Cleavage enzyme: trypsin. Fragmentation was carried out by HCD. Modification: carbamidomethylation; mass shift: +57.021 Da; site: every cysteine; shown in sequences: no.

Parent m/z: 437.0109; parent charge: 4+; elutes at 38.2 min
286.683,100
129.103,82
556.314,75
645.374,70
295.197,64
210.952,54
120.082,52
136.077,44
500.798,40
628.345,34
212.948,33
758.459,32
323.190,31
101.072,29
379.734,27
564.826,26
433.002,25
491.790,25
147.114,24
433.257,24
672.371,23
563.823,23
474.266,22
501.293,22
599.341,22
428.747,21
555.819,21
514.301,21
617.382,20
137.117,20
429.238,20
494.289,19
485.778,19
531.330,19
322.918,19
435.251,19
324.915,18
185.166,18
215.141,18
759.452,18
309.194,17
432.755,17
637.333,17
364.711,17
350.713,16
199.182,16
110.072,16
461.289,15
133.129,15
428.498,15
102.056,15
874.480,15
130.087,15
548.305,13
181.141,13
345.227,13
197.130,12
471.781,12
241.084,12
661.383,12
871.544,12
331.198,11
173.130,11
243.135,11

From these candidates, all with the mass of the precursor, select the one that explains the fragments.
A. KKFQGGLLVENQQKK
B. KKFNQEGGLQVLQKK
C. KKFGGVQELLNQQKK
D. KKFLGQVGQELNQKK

C, peptide KKFGGVQELLNQQKK. Matched ions (b and y): 6 for A, 2 for B, 15 for C and 2 for D.

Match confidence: 99%
Fragment matches: 101.07 Q immonium, 102.06 E immonium, 120.08 F immonium, 129.10 b2++, 130.09 y1-NH3, 147.11 y1, 215.14 internal-EL-CO, 243.14 internal-EL, 309.19 b6++, 323.19 y5++, 364.71 b7-NH3++, 379.73 y6++, 429.24 b8-NH3++, 432.76 precursor-NH3++++, 433.00 precursor-NH3++++ 13C, 433.26 precursor-NH3++++ 13C2, 461.29 b4, 485.78 b9-NH3++, 491.79 y8-H2O++, 494.29 b9++, 500.80 y8++, 514.30 y4-NH3, 531.33 y4, 555.82 y9-H2O++, 556.31 y9-NH3++, 564.83 y9++, 599.34 b11-NH3++, 617.38 b6, 628.35 y5-NH3, 645.37 y5, 758.46 y6, 871.54 y7, 874.48 b8